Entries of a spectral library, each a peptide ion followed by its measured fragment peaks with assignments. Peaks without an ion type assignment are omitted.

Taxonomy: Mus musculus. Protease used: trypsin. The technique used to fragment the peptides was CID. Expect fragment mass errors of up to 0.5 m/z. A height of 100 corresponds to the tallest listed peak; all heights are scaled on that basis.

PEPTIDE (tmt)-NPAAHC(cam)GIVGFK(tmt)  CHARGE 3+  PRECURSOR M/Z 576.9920
376.2 = 20 <y1>
377.2 = 2 <y1 13C>
440.8 = 12 <b6²⁺ or b2>
469.3 = 23 <b7²⁺>
511.8 = 32 <b3>
523.2 = 10 <y2>
524.1 = 4 <y2 13C>
525.7 = 100 <b8²⁺>
580.2 = 29 <y3>
583.2 = 6 <b4>
603.8 = 17 <b10²⁺>
677.1 = 6 <b11²⁺>
679.2 = 32 <y4>
680.3 = 7 <y4 13C>
720.1 = 8 <b5>
721.2 = 2 <b5 13C>
792.2 = 12 <y5>
793.1 = 5 <y5 13C>
849.2 = 8 <y6>
850.3 = 2 <y6 13C>
1009.2 = 3 <y7>
Confidence: very strong, 99%

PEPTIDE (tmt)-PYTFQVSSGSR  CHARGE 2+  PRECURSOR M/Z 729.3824
462.2 = 25 <a2>
490.2 = 48 <b2>
493.2 = 27 <y5>
591.1 = 41 <b3>
703.2 = 75 <y7-NH3>
866.2 = 100 <b5>
965.3 = 72 <b6>
968.2 = 64 <y9>
969.4 = 22 <y9 13C>
1052.2 = 41 <b7>
1131.4 = 24 <y10>
1283.4 = 37 <b10>
Confidence: very strong, 99%